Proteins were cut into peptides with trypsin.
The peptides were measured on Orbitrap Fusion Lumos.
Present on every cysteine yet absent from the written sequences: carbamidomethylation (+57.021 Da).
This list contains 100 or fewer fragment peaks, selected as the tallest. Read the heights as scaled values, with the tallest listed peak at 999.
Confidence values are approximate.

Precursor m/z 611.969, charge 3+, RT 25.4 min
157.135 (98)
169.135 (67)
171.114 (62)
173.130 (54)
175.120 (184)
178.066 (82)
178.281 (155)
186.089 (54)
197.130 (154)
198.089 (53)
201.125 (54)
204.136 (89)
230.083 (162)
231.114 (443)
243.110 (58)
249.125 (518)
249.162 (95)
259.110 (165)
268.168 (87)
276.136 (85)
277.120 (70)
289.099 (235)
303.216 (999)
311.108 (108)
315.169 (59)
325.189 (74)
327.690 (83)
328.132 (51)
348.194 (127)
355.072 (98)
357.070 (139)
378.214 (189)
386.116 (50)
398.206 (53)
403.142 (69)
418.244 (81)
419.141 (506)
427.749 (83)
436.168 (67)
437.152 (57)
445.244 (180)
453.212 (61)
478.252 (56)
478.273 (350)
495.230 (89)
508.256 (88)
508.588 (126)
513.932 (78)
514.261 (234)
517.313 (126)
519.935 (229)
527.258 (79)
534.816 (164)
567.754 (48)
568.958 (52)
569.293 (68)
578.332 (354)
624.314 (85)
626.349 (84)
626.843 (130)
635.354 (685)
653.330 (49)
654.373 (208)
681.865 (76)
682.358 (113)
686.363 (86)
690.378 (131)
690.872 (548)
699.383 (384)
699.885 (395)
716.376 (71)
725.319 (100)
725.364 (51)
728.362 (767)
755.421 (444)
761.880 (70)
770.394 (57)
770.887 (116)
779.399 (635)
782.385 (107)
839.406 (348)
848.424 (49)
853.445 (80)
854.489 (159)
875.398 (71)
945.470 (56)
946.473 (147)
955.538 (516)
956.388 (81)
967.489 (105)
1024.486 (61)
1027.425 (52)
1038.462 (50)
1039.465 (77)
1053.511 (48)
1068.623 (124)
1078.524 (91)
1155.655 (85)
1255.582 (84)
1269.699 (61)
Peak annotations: y1 175.120 | y2 303.216 | y3 418.244 | y4 517.313 | y5 654.373 | y5^2+ 327.690 | y6 755.421 | y6^2+ 378.214 | y7 854.489 | y7^2+ 427.749 | y8 955.538 | y8^2+ 478.273 | y9 1068.623 | y9^2+ 534.816 | y10 1155.655 | y10^2+ 578.332 | y11 1269.699 | y11^2+ 635.354 | y12^2+ 699.383 | y13^2+ 779.399 | y13^3+ 519.935 | y14^3+ 568.958 | b2 277.120 | b3 437.152 | y11-H2O^2+ 626.349 | y11-NH3^2+ 626.843 | y12-H2O^2+ 690.378 | y12-NH3^2+ 690.872 | y13-H2O^2+ 770.394 | y13-NH3^2+ 770.887 | b2-H2O 259.110 | b3-H2O 419.141 | a2 249.125 | SI-CO internal 173.130 | SI internal 201.125 | QN internal 243.110 | CQ internal 289.099 | NSI internal 315.169 | CQN internal 403.142 | FCQ internal 436.168 | THVD internal 453.212 | y14^3+ isotope 569.293 | y12^2+ isotope 699.885
Putative peptide: EFCQNSITVTHVDKR (prob. 99%)
Mods: only the fixed ones
Elemental formula: C77H124N24O26S
Calculated mass: 1832.8839 Da
Share of listed intensity explained: 60%
Bonds covered: 14 of 14
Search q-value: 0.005
Observed mass: 1832.885 Da